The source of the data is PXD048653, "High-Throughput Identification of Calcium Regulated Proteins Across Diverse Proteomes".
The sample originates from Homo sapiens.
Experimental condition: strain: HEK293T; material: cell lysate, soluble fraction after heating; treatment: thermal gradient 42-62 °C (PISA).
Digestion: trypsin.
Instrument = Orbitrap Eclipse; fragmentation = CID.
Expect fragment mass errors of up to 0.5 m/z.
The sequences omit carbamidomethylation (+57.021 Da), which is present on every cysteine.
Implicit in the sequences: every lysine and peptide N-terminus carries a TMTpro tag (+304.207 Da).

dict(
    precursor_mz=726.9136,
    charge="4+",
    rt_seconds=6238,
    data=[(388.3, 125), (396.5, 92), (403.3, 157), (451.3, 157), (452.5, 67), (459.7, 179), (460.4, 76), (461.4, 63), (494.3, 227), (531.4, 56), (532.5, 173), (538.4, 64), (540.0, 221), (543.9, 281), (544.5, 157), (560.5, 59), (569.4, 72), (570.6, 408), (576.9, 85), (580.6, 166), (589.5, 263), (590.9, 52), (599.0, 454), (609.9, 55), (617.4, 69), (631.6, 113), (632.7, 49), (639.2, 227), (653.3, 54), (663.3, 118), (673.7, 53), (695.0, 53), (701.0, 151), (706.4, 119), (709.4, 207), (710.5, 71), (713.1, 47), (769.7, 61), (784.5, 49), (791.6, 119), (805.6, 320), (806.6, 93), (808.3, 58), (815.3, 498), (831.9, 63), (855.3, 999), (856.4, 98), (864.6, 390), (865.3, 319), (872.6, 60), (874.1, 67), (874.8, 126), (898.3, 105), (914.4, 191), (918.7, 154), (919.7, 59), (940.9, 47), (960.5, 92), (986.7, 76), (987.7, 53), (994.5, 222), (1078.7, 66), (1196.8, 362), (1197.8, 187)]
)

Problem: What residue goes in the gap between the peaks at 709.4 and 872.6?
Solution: The step is 163.2; tyrosine (Y) has residue mass 163.1 and matches it.

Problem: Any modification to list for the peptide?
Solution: None.

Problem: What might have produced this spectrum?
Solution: {"TNEGVLCVVKPLNYEEK": "99%"}

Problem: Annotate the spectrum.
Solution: y1 (451.3), y8+++ (543.9), y9+++ (576.9), y2 or b8-H2O++ (580.6), b8++ (589.5), y7++ (599.0), b3-H2O (631.6), b3-H2O isotope (632.7), b9++ (639.2), y11+++ (663.3), y12+++ (701.0), b4 (706.4), y3 (709.4), y3 isotope (710.5), b5 (805.6), b5 isotope (806.6), y8++ (815.3), b10++ (855.3), y9++ (864.6), y4 (872.6), y10++ (914.4), b6 (918.7), b6 isotope (919.7), b12++ (960.5), y5 (986.7), y5 isotope (987.7), y11++ (994.5), b7 (1078.7), y7 (1196.8), y7 isotope (1197.8)

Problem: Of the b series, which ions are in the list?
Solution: b4, b5, b6, b7, b8, b9, b10 and b12.

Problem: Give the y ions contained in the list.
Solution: y1, y3, y4, y5, y7, y8, y9, y10, y11 and y12.